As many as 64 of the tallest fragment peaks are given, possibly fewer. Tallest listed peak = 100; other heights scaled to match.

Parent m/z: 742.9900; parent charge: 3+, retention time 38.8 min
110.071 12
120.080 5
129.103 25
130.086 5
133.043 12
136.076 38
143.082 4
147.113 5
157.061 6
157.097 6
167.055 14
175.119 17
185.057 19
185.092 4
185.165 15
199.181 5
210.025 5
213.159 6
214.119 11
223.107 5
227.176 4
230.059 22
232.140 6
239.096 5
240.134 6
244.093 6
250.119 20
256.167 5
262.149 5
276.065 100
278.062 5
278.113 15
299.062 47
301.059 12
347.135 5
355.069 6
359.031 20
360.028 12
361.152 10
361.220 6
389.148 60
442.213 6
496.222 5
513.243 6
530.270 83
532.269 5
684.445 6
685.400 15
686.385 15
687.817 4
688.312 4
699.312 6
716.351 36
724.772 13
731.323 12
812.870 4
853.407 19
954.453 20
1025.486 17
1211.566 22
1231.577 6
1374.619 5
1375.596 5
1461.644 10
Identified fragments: y1 +R 175.119 | y2 +G 232.140 | y5 +PNS 530.270 | y6 +W 716.351 | y7 +H 853.407 | y8 +T 954.453 | y9 +A 1025.486 | y9++ 513.243 | y11 +GE 1211.566 | y12 +Y 1374.619 | y12++ 687.817 | y13 +S 1461.644 | y13++ 731.323 | y14++ +Y 812.870 | b2 +C[+57.0215]D 276.065 | b3 +L 389.148 | y6-NH3 699.312 | a1 133.043 | a3 361.152 | internal-LV-CO 185.165 | internal-LV 213.159 | immonium H 110.071 | immonium Y 136.076 | y12++ 13C 688.312
Candidate sequences:
#1 C[+57.0215]DLVN[+0.9840]YSYGEATHWPNSGR, probability 95%
Elemental formula: C96H135N27O33S
Mass error: +2.0 ppm
Bonds covered: 13 of 18
Protein's organism: Homo sapiens
Observed mass: 2225.948 Da
Order taken from the database: C1-D2, V4-N5, G9-E10, P15-S17

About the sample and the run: Organism(s): Homo sapiens. The sample: material: ejaculated spermatozoa. The protein sample was treated with trypsin for digestion. Fragmented using HCD.